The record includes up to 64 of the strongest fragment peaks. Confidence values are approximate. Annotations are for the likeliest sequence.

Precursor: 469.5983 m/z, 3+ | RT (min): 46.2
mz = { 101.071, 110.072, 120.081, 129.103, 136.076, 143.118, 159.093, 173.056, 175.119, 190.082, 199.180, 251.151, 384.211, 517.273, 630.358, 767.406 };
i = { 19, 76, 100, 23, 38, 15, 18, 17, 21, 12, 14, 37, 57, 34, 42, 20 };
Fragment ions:
- y1, 175.119
- y4, 517.273
- y5, 630.358
- y6++, 384.211
- b2, 173.056
- int IH, 251.151
- immonium Q, 101.071
- immonium H, 110.072
Interpretation: DGQLLIHLDLNR, strong
Explained intensity: 56%
Bonds covered: 5 of 11
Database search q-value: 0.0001
Source protein: Putative helicase MOV-10 (Mov10, P23249)
Residues: 136-147
Stretches of unproven order: D1-G2, Q3-I6, D9-N11

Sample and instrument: The sample was taken from Mus musculus. EVs isolated from conditioned media of GAN-KP cells; proteins analysed by LC-MS/MS on a Q Exactive and searched against SwissProt Mus musculus. Sample conditions: strain: GAN-KP gastric cancer cells; material: extracellular vesicles from conditioned medium. The sample was digested using trypsin. Instrument = Q Exactive.